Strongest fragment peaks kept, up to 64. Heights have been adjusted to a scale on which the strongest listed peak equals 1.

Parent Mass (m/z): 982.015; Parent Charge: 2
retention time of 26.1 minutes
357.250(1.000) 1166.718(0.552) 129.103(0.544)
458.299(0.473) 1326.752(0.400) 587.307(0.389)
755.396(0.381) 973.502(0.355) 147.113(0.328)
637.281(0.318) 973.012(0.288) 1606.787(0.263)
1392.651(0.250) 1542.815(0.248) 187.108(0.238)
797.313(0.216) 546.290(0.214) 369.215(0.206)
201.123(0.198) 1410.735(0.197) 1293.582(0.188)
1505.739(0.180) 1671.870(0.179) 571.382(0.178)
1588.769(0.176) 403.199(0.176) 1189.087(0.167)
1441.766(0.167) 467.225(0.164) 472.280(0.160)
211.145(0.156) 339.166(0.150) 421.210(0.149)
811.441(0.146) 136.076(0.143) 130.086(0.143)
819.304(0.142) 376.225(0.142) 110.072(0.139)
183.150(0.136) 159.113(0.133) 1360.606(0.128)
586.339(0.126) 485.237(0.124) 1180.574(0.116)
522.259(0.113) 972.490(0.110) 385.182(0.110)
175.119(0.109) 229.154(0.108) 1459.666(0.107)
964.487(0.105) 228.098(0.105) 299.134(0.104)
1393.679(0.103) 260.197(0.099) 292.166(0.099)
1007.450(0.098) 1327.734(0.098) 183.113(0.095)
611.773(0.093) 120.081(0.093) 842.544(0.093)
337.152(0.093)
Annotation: 147.113 y1 +K; 260.197 y2 +L; 357.250 y3 +P; 458.299 y4 +T; 571.382 y5 +I; 842.544 y8 +TAV; 1166.718 y11 +PLN; 1326.752 y12 +C[+57.0215]; 1441.766 y13 +D; 1542.815 y14 +T; 1671.870 y15 +E; 292.166 b2 +KY; 421.210 b3 +E; 522.259 b4 +T; 637.281 b5 +D; 797.313 b6 +C[+57.0215]; 1007.450 b8 +PL; 611.773 b10(2+) +NT; 1293.582 b11 +A; 1392.651 b12 +V; 1505.739 b13 +I; 1606.787 b14 +T; 129.103 y1-H2O; 130.086 y1-NH3; 403.199 b3-H2O; 1588.769 b14-H2O; 973.012 prec-H2O(2+); 973.502 prec-NH3(2+); 183.150 int. PL-CO; 211.145 int. PL; 136.076 imm. Y
Top candidate: KYETDC[+57.0215]PLNTAVITPLK
Match probability: 99%
PTMs: carbamidomethylation on C6; Share of listed intensity explained: 61%; Backbone bonds with an ion: 14 of 16; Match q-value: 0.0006; Protein: Eukaryotic translation initiation factor 3 subunit I (TIF34, P40217); Residues: 233-249; Observed mass: 1962.015 Da; Order not shown by the fragments: K1-Y2, P7-L8

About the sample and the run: The sample is from Saccharomyces cerevisiae. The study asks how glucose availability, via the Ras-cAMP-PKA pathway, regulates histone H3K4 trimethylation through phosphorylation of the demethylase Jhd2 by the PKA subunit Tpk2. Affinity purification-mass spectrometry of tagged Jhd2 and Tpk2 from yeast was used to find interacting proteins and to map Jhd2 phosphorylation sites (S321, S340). For digestion, trypsin was used. Spectra were recorded on Q Exactive HF using HCD fragmentation.